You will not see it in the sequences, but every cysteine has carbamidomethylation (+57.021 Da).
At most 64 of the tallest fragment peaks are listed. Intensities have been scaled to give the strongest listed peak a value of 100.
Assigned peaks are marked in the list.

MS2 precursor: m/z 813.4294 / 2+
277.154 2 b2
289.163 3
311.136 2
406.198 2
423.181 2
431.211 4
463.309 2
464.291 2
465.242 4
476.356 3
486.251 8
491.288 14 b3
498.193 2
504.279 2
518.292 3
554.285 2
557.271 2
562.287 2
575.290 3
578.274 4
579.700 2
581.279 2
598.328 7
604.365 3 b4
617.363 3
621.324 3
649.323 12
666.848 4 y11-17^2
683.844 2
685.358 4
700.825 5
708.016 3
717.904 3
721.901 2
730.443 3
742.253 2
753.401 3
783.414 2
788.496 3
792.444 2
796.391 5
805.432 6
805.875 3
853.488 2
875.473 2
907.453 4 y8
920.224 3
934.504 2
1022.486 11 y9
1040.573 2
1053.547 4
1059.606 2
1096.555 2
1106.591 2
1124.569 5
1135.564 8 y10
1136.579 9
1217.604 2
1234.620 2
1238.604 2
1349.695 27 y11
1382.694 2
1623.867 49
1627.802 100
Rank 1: LYK[hydroxyisobutyryl]LDDMSSIVQK
Reliability: tentative

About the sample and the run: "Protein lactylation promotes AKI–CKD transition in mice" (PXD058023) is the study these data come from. The sample comes from Mus musculus. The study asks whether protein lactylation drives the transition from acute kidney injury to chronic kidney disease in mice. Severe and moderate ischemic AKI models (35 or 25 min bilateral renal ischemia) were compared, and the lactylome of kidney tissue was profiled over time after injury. Recorded for this sample: material: kidney. Digestion protease: trypsin. Acquisition instrument: timsTOF Pro. Note that fragments of known charge are reported as if singly charged.